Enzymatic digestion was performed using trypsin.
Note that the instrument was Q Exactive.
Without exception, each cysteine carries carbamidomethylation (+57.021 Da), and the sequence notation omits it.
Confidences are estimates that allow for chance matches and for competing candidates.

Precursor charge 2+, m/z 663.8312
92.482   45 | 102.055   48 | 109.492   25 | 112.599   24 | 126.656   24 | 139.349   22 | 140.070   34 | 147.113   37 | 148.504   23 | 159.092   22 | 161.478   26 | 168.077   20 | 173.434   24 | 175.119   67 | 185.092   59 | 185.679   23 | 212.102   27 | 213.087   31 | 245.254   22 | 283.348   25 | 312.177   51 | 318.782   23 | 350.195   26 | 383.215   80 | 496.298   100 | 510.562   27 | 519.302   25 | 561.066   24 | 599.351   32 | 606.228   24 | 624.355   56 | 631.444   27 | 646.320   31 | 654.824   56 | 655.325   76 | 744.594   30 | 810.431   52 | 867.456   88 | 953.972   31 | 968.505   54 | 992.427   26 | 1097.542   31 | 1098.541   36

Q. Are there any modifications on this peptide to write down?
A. Negative.

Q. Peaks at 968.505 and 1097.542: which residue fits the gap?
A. Difference 129.037, in line with glutamate (E) (residue mass 129.043).

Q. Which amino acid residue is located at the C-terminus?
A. Arginine, written R.

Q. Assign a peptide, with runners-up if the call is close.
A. QTETGWQLAHR
Posterior probability: 0.99

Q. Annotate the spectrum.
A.
- immonium E, 102.055
- immonium W, 159.092
- y1, 175.119
- b2-18, 212.102
- b2-17, 213.087
- y2, 312.177
- y3, 383.215
- y4, 496.298
- y5, 624.355
- parent-18^2, 654.824
- parent-18^2 iso1, 655.325
- y6, 810.431
- y7, 867.456
- y8, 968.505
- y9, 1097.542
- y9 iso1, 1098.541

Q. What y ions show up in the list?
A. y1, y2, y3, y4, y5, y6, y7, y8 and y9.